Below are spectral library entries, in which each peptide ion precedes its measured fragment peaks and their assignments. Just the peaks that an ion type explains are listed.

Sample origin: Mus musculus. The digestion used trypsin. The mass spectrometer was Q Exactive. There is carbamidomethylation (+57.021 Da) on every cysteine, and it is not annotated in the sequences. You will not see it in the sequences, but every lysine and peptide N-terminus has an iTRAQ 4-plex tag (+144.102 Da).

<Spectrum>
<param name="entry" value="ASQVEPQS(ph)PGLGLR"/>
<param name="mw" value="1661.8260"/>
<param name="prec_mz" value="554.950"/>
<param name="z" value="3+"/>
<mz_array>101.071 102.055 155.082 158.093 175.119 188.151 198.124 216.145 226.119 303.178 306.695 328.198 345.225 403.243 413.227 431.237 458.310 502.312 515.331 530.307 595.359 612.384 659.349 681.404 809.462 906.517</mz_array>
<intensity_array>3 31 3 6 26 4 3 4 13 8 12 3 17 19 10 100 14 11 19 36 3 50 25 23 12 25</intensity_array>
<label>"imm(Q)" "imm(E)" "PG internal" "y1-NH3+" "y1+" "a1+" "PQ-CO internal" "b1+" "PQ internal" "b2+" "y6++" "y3-NH3+" "y3+" "a3+" "b3-H2O+" "b3+" "y4+" "a4+" "y5+" "b4+" "y6-NH3+" "y6+" "b5+" "y7-H3PO4+" "y8-H3PO4+" "y9-H3PO4+"</label>
</Spectrum>
Confidence: 0.99

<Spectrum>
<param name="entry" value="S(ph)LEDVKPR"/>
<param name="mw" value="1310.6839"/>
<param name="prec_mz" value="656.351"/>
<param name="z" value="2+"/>
<mz_array>145.109 175.119 255.145 272.172 312.109 327.213 456.257 544.369 571.286 607.361 643.437 670.356 758.462 869.498 887.506 1000.587 1001.594</mz_array>
<intensity_array>19 20 4 27 5 6 6 4 20 100 90 4 30 12 15 4 5</intensity_array>
<label>"intact tag" "y1+" "y2-NH3+" "y2+" "b1+" "b2-H3PO4+" "b3-H3PO4+" "y3+" "b4-H3PO4+" "parent-H3PO4++" "y4+" "b5-H3PO4+" "y5+" "y6-H2O+" "y6+" "y7+" "y7+ isotope"</label>
</Spectrum>
Confidence: 0.99